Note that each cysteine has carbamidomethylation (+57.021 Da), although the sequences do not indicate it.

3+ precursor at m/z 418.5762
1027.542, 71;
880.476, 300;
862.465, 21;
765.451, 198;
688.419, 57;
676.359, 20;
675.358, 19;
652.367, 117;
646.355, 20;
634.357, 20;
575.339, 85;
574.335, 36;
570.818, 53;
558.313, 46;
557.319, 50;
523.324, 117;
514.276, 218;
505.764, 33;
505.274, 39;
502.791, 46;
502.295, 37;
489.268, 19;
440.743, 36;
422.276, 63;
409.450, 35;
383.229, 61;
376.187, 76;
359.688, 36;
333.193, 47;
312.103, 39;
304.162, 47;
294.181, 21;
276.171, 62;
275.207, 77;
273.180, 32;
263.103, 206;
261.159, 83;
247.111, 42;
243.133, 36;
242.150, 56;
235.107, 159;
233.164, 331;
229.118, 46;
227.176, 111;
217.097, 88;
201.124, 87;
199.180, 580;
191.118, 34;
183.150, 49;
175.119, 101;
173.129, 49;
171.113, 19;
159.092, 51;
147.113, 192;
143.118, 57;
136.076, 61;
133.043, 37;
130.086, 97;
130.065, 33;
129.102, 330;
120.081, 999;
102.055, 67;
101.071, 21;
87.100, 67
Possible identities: {"IIFDLETFKK": 0.99}
PTMs: none
Chemical formula: C61H96N12O16
Precursor error: +0.0 ppm
Share of listed intensity explained: 77%
Backbone bonds with an ion: 9 of 9
Protein: Uncharacterized protein (PSYICH_LOCUS11354, A0A9P0GIF5)
Residues: 329-338
Measured neutral mass: 1252.707 Da
Order not shown by the fragments: none
Fragment assignments: 147.113 y1; 275.207 y2; 422.276 y3; 523.324 y4; 652.367 y5; 765.451 y6; 383.229 y6^2; 880.476 y7; 440.743 y7^2; 1027.542 y8; 514.276 y8^2; 570.818 y9^2; 227.176 b2; 489.268 b4; 129.102 y1-18; 130.086 y1-17; 634.357 y5-18; 862.465 y7-18; 505.274 y8-18^2; 505.764 y8-17^2; 199.180 a2; 201.124 int. DL-28; 229.118 int. DL; 233.164 int. IF-28; 235.107 int. FD-28; 243.133 int. LE; 261.159 int. IF; 263.103 int. FD; 276.171 int. FK; 376.187 int. IFD; 102.055 immonium E; 120.081 immonium F

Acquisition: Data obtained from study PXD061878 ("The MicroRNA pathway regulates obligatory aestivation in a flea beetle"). organism=Psylliodes chrysocephalus. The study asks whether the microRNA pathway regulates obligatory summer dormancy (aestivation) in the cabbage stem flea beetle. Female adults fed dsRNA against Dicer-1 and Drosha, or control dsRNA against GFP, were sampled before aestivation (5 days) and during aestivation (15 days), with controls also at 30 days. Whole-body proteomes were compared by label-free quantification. The sample: material: whole body, adult females (pool of 4). Cleavage enzyme: trypsin. Which instrument and fragmentation? Q Exactive and HCD.